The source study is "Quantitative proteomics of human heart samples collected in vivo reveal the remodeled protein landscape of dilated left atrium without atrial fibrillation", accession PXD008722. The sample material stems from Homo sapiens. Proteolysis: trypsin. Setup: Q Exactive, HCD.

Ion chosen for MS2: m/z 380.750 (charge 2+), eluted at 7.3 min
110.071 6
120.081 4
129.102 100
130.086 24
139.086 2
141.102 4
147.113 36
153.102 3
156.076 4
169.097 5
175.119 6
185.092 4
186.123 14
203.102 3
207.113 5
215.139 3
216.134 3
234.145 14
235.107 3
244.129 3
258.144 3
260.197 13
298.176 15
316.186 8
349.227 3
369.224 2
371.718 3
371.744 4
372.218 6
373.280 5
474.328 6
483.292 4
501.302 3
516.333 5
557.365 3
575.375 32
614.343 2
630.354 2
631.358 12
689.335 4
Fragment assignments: y1-H2O = 129.102, y1-NH3 = 130.086, y1 = 147.113, b2-NH3 = 169.097, b2 = 186.123, y2 = 260.197, int. TTL-H2O = 298.176, int. TTL = 316.186, p-H2O++ = 371.744, y3 = 373.280, y4 = 474.328, b5-H2O = 483.292, b5 = 501.302, y5-H2O = 557.365, y5 = 575.375
First choice: GKTTLLK [50%]; else GKTTILK [25%]; else GKTTLIK [25%]
Mass alone cannot separate the I and L versions.